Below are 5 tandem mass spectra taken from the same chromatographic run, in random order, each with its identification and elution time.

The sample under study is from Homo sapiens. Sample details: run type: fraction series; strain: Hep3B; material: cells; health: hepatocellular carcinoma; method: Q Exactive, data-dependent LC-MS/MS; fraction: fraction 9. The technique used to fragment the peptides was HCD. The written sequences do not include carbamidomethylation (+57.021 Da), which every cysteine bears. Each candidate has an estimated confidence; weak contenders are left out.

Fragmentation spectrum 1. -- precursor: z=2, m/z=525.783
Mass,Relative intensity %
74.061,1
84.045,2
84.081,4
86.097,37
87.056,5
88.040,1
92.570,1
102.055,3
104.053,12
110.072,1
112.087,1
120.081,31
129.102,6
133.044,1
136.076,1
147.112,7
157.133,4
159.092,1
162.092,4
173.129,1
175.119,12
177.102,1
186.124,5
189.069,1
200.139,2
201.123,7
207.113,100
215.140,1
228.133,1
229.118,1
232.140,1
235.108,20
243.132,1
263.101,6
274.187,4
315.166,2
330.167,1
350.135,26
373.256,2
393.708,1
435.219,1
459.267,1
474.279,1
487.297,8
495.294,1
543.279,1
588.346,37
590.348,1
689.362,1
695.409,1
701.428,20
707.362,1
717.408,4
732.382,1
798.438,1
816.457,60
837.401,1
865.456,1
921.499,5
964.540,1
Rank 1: SFDITNVVR, 99%
Identified fragments:
m/z 74.06: imm T
m/z 86.10: imm L/I
m/z 87.06: imm N
m/z 88.04: imm D
m/z 112.09: imm R-NH3
m/z 120.08: imm F
m/z 175.12: y1
m/z 201.12: int DI-CO
m/z 207.11: a2
m/z 215.14: int IT
m/z 229.12: int DI
m/z 235.11: b2
m/z 263.10: int FD
m/z 274.19: y2
m/z 315.17: int TNV
m/z 330.17: int DIT
m/z 350.14: b3
m/z 373.26: y3
m/z 487.30: y4
m/z 588.35: y5
m/z 701.43: y6
m/z 816.46: y7
Elution time: 33.0 minutes

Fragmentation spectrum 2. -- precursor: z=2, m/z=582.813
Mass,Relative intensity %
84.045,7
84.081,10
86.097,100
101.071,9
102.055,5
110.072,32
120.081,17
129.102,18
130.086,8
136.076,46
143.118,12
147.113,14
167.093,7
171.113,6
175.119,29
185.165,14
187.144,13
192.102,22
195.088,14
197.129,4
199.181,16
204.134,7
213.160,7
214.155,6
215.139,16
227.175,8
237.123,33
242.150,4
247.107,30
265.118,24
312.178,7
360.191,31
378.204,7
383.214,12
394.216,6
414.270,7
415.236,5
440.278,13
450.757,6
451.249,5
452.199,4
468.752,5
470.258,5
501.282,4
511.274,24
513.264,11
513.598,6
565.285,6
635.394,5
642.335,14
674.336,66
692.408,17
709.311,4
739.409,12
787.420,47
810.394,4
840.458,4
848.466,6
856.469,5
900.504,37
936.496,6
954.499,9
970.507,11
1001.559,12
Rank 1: YTLLYQAHR, 99%
Identified fragments:
m/z 84.05: imm Q-NH3
m/z 86.10: imm L/I
m/z 101.07: imm Q
m/z 110.07: imm H
m/z 136.08: imm Y
m/z 175.12: y1
m/z 187.14: int TL-CO
m/z 197.13: int TL-H2O
m/z 199.18: int LL-CO
m/z 215.14: int TL
m/z 227.18: int LL
m/z 237.12: a2
m/z 247.11: b2-H2O
m/z 265.12: b2
m/z 312.18: y2
m/z 360.19: b3-H2O
m/z 378.20: b3
m/z 383.21: y3
m/z 394.22: y6 2+
m/z 450.76: y7 2+
m/z 501.28: y8 2+
m/z 511.27: y4
m/z 674.34: y5
m/z 787.42: y6
m/z 900.50: y7
m/z 1001.56: y8
Elution time: 23.4 minutes

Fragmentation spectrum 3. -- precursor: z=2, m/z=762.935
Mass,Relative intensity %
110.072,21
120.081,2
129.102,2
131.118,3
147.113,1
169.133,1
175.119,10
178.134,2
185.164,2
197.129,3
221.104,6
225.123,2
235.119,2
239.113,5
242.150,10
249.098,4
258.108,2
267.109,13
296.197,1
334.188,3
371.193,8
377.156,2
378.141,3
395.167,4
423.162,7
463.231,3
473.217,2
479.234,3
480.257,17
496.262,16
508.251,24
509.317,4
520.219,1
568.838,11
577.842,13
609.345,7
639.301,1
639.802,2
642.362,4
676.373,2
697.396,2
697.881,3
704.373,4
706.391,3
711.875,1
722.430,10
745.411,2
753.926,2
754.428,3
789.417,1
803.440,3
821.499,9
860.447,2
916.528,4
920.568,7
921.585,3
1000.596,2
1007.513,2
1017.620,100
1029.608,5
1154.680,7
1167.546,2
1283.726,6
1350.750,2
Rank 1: IQEHPVVLLPSHR, 99%
Identified fragments:
m/z 110.07: imm H
m/z 169.13: int PV-CO
m/z 175.12: y1
m/z 197.13: int PV
m/z 225.12: b2-NH3
m/z 235.12: int HP
m/z 239.11: int EH-CO
m/z 242.15: b2
m/z 249.10: int EH-H2O
m/z 258.11: int QE
m/z 267.11: int EH
m/z 296.20: int PVV
m/z 334.19: int HPV
m/z 371.19: b3
m/z 377.16: int QEH-H2O
m/z 395.17: int QEH
m/z 463.23: int EHPV
m/z 479.23: y4-NH3
m/z 480.26: a4
m/z 496.26: y4
m/z 508.25: b4
m/z 509.32: y9 2+
m/z 568.84: y10-H2O 2+
m/z 577.84: y10 2+
m/z 609.35: y5
m/z 642.36: y11 2+
m/z 676.37: a6
m/z 697.88: y12-NH3 2+
m/z 704.37: b6
m/z 706.39: y12 2+
m/z 722.43: y6
m/z 753.93: p-H2O 2+
m/z 754.43: p-NH3 2+
m/z 803.44: b7
m/z 821.50: y7
m/z 916.53: b8
m/z 920.57: y8
m/z 1000.60: y9-NH3
m/z 1017.62: y9
m/z 1029.61: b9
m/z 1154.68: y10
m/z 1283.73: y11
m/z 1350.75: b12
Elution time: 22.7 minutes

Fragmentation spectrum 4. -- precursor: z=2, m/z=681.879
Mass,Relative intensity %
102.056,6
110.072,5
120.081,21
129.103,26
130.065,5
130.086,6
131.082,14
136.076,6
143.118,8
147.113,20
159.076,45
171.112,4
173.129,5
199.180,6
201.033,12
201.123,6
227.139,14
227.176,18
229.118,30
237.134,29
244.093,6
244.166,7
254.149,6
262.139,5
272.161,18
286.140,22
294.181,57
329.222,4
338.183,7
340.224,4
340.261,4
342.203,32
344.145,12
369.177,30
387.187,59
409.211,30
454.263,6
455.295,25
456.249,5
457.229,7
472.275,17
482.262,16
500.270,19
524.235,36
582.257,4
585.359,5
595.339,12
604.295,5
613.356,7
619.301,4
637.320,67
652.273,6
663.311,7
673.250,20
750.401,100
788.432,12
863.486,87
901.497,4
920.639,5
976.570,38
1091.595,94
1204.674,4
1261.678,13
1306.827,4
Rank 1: TGIDLLLLDDFK, 99%
Identified fragments:
m/z 120.08: imm F
m/z 129.10: y1-H2O
m/z 130.09: y1-NH3
m/z 131.08: a2
m/z 143.12: int GI-CO
m/z 147.11: y1
m/z 159.08: b2
m/z 171.11: int GI
m/z 199.18: int LL-CO
m/z 201.12: int ID-CO
m/z 227.18: int LL
m/z 229.12: int ID
m/z 244.17: a3
m/z 254.15: b3-H2O
m/z 272.16: b3
m/z 286.14: int GID
m/z 294.18: y2
m/z 340.26: int LLL
m/z 342.20: int IDL
m/z 344.15: int LDD
m/z 369.18: b4-H2O
m/z 387.19: b4
m/z 409.21: y3
m/z 457.23: int LLDD
m/z 472.28: a5
m/z 482.26: b5-H2O
m/z 500.27: b5
m/z 524.24: y4
m/z 585.36: a6
m/z 595.34: b6-H2O
m/z 613.36: b6
m/z 619.30: y5-H2O
m/z 637.32: y5
m/z 750.40: y6
m/z 863.49: y7
m/z 976.57: y8
m/z 1091.60: y9
m/z 1204.67: y10
Elution time: 53.3 minutes

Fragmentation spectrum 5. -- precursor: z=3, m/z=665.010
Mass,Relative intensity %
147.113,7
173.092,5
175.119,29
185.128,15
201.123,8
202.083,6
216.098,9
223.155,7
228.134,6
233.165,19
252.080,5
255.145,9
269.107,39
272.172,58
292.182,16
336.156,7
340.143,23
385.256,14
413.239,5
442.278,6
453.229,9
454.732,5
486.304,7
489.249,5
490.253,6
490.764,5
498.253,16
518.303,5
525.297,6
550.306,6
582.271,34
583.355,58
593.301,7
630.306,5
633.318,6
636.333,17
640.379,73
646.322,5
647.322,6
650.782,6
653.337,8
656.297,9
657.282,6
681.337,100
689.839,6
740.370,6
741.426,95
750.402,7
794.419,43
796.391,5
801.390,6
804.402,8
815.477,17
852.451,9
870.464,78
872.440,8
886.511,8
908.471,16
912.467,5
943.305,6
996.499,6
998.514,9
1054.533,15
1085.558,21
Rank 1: MHALEVLNSQETGPTLPR, 99%
Identified fragments:
m/z 175.12: y1
m/z 185.13: int AL
m/z 202.08: int NS
m/z 216.10: int SQ
m/z 228.13: int LN
m/z 255.15: y2-NH3
m/z 269.11: b2
m/z 272.17: y2
m/z 292.18: y5 2+
m/z 340.14: b3
m/z 385.26: y3
m/z 413.24: int ALEV
m/z 453.23: b4
m/z 454.73: b8 2+
m/z 486.30: y4
m/z 489.25: b9-H2O 2+
m/z 490.76: y9-H2O 2+
m/z 498.25: b9 2+
m/z 582.27: b5
m/z 583.36: y5
m/z 640.38: y6
m/z 681.34: b6
m/z 741.43: y7
m/z 794.42: b7
m/z 852.45: y8-H2O
m/z 870.46: y8
m/z 908.47: b8
m/z 998.51: y9
m/z 1085.56: y10
Elution time: 31.4 minutes